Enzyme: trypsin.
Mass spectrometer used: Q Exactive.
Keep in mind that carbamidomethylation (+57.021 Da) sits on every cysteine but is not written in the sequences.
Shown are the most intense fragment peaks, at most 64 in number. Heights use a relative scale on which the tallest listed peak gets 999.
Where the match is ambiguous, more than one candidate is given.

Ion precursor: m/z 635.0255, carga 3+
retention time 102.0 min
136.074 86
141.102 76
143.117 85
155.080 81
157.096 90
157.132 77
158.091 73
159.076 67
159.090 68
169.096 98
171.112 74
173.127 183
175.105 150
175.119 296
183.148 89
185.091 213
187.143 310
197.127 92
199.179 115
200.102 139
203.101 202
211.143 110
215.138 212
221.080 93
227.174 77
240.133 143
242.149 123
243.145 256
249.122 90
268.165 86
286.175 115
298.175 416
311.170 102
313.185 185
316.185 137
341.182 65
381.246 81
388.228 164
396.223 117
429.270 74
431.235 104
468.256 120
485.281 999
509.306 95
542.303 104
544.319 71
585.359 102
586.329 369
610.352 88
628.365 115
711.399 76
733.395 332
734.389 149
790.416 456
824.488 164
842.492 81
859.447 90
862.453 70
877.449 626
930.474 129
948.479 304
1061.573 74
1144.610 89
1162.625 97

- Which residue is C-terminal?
  Arginine, i.e. R.

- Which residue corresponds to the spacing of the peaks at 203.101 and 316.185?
  Spacing 113.084 -> leucine or isoleucine (L/I), residue mass 113.084.

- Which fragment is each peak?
  175.119 is y1 +R, 388.228 is y4 +AAA, 485.281 is y5 +P, 243.145 is y5^2+, 586.329 is y6 +T, 733.395 is y7 +F, 790.416 is y8 +G, 877.449 is y9 +S, 948.479 is y10 +A, 1061.573 is y11 +L, 1162.625 is y12 +T, 203.101 is b2 +TT, 316.185 is b3 +L, 429.270 is b4 +L, 628.365 is b6 +QA, 842.492 is b8 +IT, 158.091 is y1-17, 468.256 is y5-17, 859.447 is y9-18, 930.474 is y10-18, 1144.610 is y12-18, 185.091 is b2-18, 298.175 is b3-18, 610.352 is b6-18, 824.488 is b8-18, 175.105 is a2, 141.102 is int PA-28, 159.076 is int AS, 169.096 is int PA, 187.143 is int TL-28, 197.127 is int TL-18, 199.179 is int LL-28, 200.102 is int QA, 215.138 is int TL, 227.174 is int LL, 240.133 is int PAA, 242.149 is int LQ, 249.122 is int FT, 268.165 is int AIT-18, 286.175 is int AIT, 311.170 is int PAAA, 313.185 is int LQA, 341.182 is int TPAA

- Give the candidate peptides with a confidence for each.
  TTLLQAITLASGFTPAAAR [0.99]

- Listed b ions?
  b2, b3, b4, b6 and b8.

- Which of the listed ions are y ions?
  y1, y4, y5, y6, y7, y8, y9, y10, y11 and y12.

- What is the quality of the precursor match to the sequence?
  The calculated value is m/z 635.0264, and the resulting error is -1.5 ppm.

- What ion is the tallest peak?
  m/z 485.281 is identified as y5, representing the last 5 residues (PAAAR), charge 1+.